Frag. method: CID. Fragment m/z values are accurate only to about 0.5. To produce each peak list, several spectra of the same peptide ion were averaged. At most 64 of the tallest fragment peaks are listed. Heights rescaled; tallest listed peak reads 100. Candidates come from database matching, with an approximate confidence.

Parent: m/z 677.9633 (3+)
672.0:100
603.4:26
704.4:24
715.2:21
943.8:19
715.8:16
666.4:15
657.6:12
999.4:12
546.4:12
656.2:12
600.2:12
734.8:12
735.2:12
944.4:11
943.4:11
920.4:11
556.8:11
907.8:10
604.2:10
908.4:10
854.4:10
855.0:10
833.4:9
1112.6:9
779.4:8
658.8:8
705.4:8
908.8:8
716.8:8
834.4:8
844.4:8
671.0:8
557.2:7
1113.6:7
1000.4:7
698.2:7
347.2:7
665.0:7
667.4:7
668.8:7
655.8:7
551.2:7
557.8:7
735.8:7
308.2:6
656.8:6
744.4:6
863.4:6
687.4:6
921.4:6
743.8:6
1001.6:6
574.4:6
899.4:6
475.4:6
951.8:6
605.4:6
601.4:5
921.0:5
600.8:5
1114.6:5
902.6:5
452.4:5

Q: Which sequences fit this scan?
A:
1. FC(cam)GWFDADLSETGAQEAK 0.99

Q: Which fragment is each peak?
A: 308.2 is b_2+, 475.4 is y_4+, 546.4 is y_5+, 551.2 is b_4+, 556.8 is b_9++, 600.2 is b_10++, 603.4 is y_6+, 665.0 is b_11++, 672.0 is parent-H2O+++, 687.4 is y_7-NH3+, 698.2 is b_5+, 704.4 is y_7+, 705.4 is y_7+ isotope, 715.2 is b_12++, 734.8 is b_13-H2O++, 743.8 is b_13++, 779.4 is b_14++, 833.4 is y_8+, 907.8 is b_16++, 920.4 is y_9+, 943.8 is b_17++, 999.4 is b_8+, 1000.4 is b_8+ isotope, 1112.6 is b_9+, 1113.6 is b_9+ isotope

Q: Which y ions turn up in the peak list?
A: y4, y5, y6, y7, y8 and y9.

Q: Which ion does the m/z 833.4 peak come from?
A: Identity of m/z 833.4: y_8+ - the last 8 residues (ETGAQEAK), charge 1+.

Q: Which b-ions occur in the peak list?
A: b2, b4, b5, b8, b9, b10, b11, b12, b13, b14, b16 and b17.

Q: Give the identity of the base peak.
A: The peak at m/z 672.0 is the ion parent-H2O+++, which here means the whole peptide after loss of water.